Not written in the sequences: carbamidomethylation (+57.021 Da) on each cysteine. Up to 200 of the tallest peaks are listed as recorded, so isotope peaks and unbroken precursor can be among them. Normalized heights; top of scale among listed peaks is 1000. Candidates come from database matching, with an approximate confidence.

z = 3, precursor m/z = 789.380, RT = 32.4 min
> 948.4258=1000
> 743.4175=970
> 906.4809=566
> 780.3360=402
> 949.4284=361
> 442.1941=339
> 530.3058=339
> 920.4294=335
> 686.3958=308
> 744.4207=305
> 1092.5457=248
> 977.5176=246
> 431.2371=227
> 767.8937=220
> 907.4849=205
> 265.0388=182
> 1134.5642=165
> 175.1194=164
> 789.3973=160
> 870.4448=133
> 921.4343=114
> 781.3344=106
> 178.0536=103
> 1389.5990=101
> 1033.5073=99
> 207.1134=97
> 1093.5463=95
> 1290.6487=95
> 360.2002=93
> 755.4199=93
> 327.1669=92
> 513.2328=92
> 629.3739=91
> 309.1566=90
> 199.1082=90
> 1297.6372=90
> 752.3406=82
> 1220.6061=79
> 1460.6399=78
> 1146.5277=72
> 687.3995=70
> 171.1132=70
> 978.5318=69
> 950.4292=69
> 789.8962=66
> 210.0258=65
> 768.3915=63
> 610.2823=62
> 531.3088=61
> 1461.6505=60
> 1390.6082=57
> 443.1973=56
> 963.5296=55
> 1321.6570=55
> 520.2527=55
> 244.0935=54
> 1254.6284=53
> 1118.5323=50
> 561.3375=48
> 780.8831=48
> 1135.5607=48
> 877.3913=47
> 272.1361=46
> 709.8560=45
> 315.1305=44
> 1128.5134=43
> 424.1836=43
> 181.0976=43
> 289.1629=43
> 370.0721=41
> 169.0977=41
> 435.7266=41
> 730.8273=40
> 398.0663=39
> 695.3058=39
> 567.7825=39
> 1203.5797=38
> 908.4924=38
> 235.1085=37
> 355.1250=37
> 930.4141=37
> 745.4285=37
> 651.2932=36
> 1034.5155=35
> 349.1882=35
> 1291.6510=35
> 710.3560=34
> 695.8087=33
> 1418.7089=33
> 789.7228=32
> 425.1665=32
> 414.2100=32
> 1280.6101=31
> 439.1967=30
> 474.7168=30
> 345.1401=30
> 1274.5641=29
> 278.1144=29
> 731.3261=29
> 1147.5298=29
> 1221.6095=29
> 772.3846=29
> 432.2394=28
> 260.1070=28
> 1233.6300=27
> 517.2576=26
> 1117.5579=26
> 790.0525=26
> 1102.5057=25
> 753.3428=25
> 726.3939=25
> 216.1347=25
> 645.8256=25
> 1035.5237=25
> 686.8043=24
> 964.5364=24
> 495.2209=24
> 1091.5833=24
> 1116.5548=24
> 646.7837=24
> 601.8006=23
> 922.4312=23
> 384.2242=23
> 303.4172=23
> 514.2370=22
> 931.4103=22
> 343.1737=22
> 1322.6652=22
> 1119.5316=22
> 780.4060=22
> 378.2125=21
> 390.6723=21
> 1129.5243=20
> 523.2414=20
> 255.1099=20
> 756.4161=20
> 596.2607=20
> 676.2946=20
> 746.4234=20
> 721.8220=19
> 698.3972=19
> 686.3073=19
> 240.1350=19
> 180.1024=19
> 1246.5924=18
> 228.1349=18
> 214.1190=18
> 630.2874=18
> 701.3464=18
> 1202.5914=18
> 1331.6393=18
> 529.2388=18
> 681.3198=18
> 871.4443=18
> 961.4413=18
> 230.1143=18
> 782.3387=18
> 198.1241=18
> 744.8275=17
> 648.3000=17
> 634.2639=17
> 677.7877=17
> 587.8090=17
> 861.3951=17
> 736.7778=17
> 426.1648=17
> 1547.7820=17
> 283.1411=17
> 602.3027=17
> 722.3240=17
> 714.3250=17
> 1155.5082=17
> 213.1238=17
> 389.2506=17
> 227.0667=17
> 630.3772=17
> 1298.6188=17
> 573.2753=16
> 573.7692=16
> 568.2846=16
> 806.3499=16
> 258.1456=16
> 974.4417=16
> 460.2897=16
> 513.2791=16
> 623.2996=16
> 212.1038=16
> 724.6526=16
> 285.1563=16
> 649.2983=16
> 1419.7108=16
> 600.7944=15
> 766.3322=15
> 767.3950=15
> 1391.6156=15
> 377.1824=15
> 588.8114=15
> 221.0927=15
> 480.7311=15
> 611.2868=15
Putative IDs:
- SFERMEPAPTQDAYGGVVAANR, very strong
Modified residues: none
Theoretical neutral mass: 2365.1121 Da
Backbone bonds with an ion: 19 of 21
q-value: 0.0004
From protein: Putative ABC-type transport system, auxiliary component (NITINOP_0651, A0A0S4KR38)
Species: Candidatus Nitrospira
Observed mass: 2365.118 Da
Order not fixed by the main ion series: S1-F2, E3-R4
Labelled peaks: 175.1194 (y1); 289.1629 (y2); 360.2002 (y3); 431.2371 (y4); 530.3058 (y5); 629.3739 (y6); 686.3958 (y7); 743.4175 (y8); 906.4809 (y9); 977.5176 (y10); 1092.5457 (y11); 1220.6061 (y12); 1321.6570 (y13); 1418.7089 (y14); 709.8560 (y14++); 235.1085 (b2); 520.2527 (b4); 651.2932 (b5); 780.3360 (b6); 390.6723 (b6++); 877.3913 (b7); 439.1967 (b7++); 948.4258 (b8); 474.7168 (b8++); 523.2414 (b9++); 1146.5277 (b10); 573.7692 (b10++); 695.3058 (b12++); 1460.6399 (b13); 730.8273 (b13++); 272.1361 (y2-NH3); 343.1737 (y3-NH3); 414.2100 (y4-NH3); 513.2791 (y5-NH3); 726.3939 (y8-NH3); 1202.5914 (y12-H2O); 1203.5797 (y12-NH3); 601.8006 (y12-H2O++); 701.3464 (y14-NH3++); 634.2639 (b5-NH3); 930.4141 (b8-H2O); 1128.5134 (b10-H2O); 686.3073 (b12-H2O++); 721.8220 (b13-H2O++); 207.1134 (a2); 623.2996 (a5); 752.3406 (a6); 920.4294 (a8); 1118.5323 (a10); 169.0977 (PA internal); 171.1132 (VA internal); 181.0976 (PT-H2O internal); 199.1082 (PT internal); 212.1038 (TQ-H2O internal); 214.1190 (GGV internal); 221.0927 (YG internal); 230.1143 (TQ internal); 244.0935 (QD internal); 278.1144 (YGG internal); 309.1566 (PTQ-H2O internal); 315.1305 (QDA internal); 327.1669 (PTQ internal); 345.1401 (TQD internal); 377.1824 (YGGV internal); 442.1941 (PTQD internal); 513.2328 (PTQDA internal); 610.2823 (PAPTQD internal); 676.2946 (PTQDAY internal); 432.2394 (y4 isotope); 443.1973 (PTQD internal isotope); 514.2370 (PTQDA internal isotope); 531.3088 (y5 isotope); 602.3027 (y12-H2O++ isotope); 611.2868 (PAPTQD internal isotope); 630.3772 (y6 isotope); 686.8043 (b12-H2O++ isotope); 687.3995 (y7 isotope); 695.8087 (b12++ isotope); 710.3560 (y14++ isotope); 722.3240 (b13-H2O++ isotope); 731.3261 (b13++ isotope); 744.4207 (y8 isotope); 745.4285 (y8 2nd isotope); 753.3428 (a6 isotope); 781.3344 (b6 isotope); 782.3387 (b6 2nd isotope); 907.4849 (y9 isotope); 908.4924 (y9 2nd isotope); 921.4343 (a8 isotope); 922.4312 (a8 2nd isotope); 931.4103 (b8-H2O isotope); 949.4284 (b8 isotope); 950.4292 (b8 2nd isotope); 1093.5463 (y11 isotope); 1119.5316 (a10 isotope); 1129.5243 (b10-H2O isotope); 1147.5298 (b10 isotope); 1221.6095 (y12 isotope); 1322.6652 (y13 isotope); 1419.7108 (y14 isotope); 1461.6505 (b13 isotope)

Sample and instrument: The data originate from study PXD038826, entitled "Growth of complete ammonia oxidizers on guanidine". The sample originates from Candidatus Nitrospira inopinata. The digestion used trypsin. MS2 spectra: HCD, acquired on Q Exactive HF.